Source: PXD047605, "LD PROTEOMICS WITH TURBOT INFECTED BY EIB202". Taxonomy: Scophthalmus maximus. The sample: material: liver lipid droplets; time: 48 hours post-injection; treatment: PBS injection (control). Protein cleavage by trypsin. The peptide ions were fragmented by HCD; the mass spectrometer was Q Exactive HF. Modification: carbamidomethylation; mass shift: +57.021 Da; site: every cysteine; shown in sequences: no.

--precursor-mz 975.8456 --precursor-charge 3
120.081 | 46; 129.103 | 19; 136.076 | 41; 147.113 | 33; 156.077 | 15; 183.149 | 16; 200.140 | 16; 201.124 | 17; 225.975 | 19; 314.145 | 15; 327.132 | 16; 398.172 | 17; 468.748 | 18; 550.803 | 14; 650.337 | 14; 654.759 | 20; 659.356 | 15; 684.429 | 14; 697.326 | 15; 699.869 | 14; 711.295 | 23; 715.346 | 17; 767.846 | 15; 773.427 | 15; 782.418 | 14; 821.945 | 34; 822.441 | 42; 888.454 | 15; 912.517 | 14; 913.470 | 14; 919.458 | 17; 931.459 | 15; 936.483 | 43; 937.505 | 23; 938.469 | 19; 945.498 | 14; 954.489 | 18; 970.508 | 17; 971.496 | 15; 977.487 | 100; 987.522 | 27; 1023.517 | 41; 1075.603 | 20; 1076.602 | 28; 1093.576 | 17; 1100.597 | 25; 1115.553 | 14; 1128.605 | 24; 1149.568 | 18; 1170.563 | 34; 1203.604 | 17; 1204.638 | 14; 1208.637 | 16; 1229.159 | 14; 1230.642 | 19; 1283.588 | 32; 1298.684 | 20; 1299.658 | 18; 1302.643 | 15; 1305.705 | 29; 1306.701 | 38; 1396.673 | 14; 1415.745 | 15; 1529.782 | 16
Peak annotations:
| m/z | ion |
|---|---|
| 156.077 | y1 +H |
| 314.145 | y3 +SA |
| 936.483 | y9 |
| 468.748 | y9²⁺ |
| 1023.517 | y10 +S |
| 1170.563 | y11 +M[Oxidation] |
| 913.470 | y17²⁺ |
| 773.427 | b6 |
| 888.454 | b7 +D |
| 987.522 | b8 +V |
| 1100.597 | b9 +L |
| 550.803 | b9²⁺ |
| 1415.745 | b12 +ESV |
| 1529.782 | b13 +N |
| 821.945 | b14²⁺ +L |
| 1306.701 | b23²⁺ |
| 919.458 | y9-NH3 |
| 970.508 | b8-NH3 |
| 1298.684 | b11-H2O |
| 1299.658 | b11-NH3 |
| 650.337 | b11-NH3²⁺ |
| 699.869 | b12-NH3²⁺ |
| 120.081 | F immonium |
| 822.441 | b14²⁺ iso1 |
Peptide matches:
- RNELFLDVLESVNLLM[Oxidation]SPQGQVLSAH [90%]
Monoisotopic mass: 2924.5066 Da; Error: +2.9 ppm; Bond coverage: 12 of 25; Observed mass: 2924.515 Da